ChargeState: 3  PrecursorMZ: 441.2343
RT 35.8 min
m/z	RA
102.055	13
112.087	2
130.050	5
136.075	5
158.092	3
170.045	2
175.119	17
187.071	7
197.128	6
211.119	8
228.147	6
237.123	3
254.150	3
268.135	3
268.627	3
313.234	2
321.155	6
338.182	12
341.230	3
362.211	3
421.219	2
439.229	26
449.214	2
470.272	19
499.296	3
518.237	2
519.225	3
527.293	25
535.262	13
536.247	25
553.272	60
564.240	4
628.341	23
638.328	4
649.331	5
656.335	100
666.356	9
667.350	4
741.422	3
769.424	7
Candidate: ARLEGEINTYR
Estimated confidence: near certain, 99%
Modified residues: none | Theoretical neutral mass: 1320.6786 Da | Intensity explained: 92% | Bond coverage: 9 of 10 | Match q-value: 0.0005 | Source protein: Keratin, type I cuticular Ha2 (KRT32, Q14532) | Taxon: Homo sapiens | Measured neutral mass: 1320.681 Da | Order not shown by the fragments: A1-R2
Matched peaks: 102.06 [imm(E)], 112.09 [imm(R-NH3)], 136.08 [imm(Y)], 158.09 [y1-NH3], 175.12 [y1], 187.07 [int(EG)], 211.12 [b2-NH3], 228.15 [b2], 268.14 [y4-H2O²⁺], 268.63 [y4-NH3²⁺], 313.23 [a3], 321.16 [y2-NH3], 338.18 [y2], 341.23 [b3], 421.22 [y3-H2O], 439.23 [y3], 470.27 [b4], 499.30 [a5], 527.29 [b5], 535.26 [y4-H2O], 536.25 [y4-NH3], 553.27 [y4], 628.34 [a6], 638.33 [b6-H2O], 649.33 [y5-NH3], 656.34 [b6], 666.36 [y5], 741.42 [a7], 769.42 [b7]

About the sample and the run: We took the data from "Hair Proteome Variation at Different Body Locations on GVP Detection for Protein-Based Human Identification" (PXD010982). The material is from Homo sapiens. Sample details: material: hair. Cleaved with trypsin. Fragmentation was carried out by HCD, with Q Exactive as the instrument.